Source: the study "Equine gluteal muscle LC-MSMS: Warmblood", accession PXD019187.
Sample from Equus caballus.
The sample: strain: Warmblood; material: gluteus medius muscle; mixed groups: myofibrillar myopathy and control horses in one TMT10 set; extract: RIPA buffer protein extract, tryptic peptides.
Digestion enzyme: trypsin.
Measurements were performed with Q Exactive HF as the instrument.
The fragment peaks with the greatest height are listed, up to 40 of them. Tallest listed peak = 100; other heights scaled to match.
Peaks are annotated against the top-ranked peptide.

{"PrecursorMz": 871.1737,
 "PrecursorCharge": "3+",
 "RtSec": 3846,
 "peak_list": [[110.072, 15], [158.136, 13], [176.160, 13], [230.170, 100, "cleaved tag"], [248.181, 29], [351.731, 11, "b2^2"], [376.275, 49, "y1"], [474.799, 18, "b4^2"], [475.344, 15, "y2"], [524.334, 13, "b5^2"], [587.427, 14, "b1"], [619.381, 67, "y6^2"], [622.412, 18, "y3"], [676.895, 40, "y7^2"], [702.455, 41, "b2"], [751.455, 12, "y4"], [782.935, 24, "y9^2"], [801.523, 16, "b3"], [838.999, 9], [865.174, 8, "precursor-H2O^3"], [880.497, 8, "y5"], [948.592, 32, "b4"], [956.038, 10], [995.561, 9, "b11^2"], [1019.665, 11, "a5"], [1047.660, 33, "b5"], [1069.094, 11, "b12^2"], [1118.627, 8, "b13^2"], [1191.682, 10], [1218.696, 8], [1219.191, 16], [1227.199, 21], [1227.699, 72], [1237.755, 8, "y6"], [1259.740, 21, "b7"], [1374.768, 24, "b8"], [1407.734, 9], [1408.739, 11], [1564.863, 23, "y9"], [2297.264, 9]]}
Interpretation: (tmt)-K(tmt)DVFVPDDK(tmt)EEFVK(tmt)
Est. probability: 99%
PTMs: a TMT 6/10/11-plex tag on the N-terminus, a TMT 6/10/11-plex tag on K1, a TMT 6/10/11-plex tag on K9 and a TMT 6/10/11-plex tag on K14; Chemical formula: C110[13C]16H199N21[15N]4O33; Precursor mass error: -3.4 ppm; Bond coverage: 12 of 13; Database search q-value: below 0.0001; Organism: Equus caballus; Measured neutral mass: 2610.499 Da; Stretches of unproven order: P6-D7